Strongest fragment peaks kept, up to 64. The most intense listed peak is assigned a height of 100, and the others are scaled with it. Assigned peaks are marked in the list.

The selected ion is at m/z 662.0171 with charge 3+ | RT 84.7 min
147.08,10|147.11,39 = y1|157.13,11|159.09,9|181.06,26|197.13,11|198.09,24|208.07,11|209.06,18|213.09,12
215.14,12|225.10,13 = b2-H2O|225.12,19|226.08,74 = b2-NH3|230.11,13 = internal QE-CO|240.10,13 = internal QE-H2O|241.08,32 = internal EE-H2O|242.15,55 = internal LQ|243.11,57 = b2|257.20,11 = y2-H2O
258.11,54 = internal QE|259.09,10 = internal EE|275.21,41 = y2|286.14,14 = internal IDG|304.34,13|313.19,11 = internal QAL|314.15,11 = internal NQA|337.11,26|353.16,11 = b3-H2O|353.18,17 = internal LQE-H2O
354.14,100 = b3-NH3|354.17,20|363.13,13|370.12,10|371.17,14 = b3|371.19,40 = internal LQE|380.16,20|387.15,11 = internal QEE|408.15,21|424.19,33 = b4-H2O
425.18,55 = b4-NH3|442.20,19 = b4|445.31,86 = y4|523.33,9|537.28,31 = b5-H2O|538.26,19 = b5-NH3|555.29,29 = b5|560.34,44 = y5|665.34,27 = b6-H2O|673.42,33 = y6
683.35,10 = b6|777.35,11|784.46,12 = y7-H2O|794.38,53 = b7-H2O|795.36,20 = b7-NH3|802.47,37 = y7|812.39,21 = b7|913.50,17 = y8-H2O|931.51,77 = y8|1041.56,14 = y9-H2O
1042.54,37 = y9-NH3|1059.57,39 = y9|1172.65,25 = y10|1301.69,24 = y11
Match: QNQALQELQEEIDGLKK
Estimated confidence: 0.99
Precursor error: +1.1 ppm
Share of listed intensity explained: 82%
Neutral mass: 1983.029 Da
Order not fixed by the main ion series: Q1-N2, G14-L15

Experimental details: The digesting enzyme was trypsin. Spectra were acquired on Q Exactive.